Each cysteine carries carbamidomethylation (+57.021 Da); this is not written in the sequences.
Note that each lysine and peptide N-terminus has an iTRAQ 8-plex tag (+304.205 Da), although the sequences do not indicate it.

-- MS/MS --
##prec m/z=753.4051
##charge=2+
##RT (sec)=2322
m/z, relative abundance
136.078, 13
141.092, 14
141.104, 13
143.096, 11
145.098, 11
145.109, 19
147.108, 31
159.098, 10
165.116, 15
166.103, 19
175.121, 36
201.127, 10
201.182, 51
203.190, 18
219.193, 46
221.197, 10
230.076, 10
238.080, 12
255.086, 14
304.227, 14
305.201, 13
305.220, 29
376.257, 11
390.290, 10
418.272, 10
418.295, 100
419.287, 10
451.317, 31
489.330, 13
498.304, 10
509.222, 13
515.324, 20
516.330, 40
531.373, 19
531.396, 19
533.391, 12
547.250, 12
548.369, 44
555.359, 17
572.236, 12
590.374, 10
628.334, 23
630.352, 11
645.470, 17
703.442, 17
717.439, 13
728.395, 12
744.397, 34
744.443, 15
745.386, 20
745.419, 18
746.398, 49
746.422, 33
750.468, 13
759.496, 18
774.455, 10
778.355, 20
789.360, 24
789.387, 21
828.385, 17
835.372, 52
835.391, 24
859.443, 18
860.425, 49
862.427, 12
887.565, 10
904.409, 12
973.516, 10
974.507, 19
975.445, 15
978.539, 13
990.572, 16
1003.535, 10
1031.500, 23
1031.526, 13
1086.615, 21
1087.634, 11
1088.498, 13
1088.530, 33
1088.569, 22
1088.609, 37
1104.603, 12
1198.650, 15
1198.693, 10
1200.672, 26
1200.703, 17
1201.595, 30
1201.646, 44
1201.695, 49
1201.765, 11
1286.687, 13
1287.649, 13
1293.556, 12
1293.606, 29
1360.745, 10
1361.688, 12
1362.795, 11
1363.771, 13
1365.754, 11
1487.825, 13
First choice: ILADLEEENR (firm, 99%)
Modified residues: only the fixed ones; Theoretical neutral mass: 1504.8040 Da; Precursor error: -5.5 ppm; Explained intensity: 17%; Backbone bonds with an ion: 7 of 9; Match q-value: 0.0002; Source protein: Dystrophin (DMD, A0ABI7Z5W7); Location: 3501-3510; Organism: Felis catus; Order not fixed by the main ion series: L5-E6, E8-N9
Fragment ions:
b1	418.295
b7	1088.609
y1	175.121
precursor-H2O^2	744.397
y9	1088.530
y6	789.387
b2	531.373
y8	975.445
b4	717.439
y4	547.250
y7	904.409

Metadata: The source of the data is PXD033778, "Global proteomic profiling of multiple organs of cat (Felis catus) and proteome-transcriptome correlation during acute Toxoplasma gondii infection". Sample species: Felis catus. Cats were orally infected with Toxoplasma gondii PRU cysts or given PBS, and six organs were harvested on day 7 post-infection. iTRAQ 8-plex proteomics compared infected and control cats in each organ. Sample details: time: 7 days post-infection. The sample was digested using trypsin. Source instrument: TripleTOF 5600.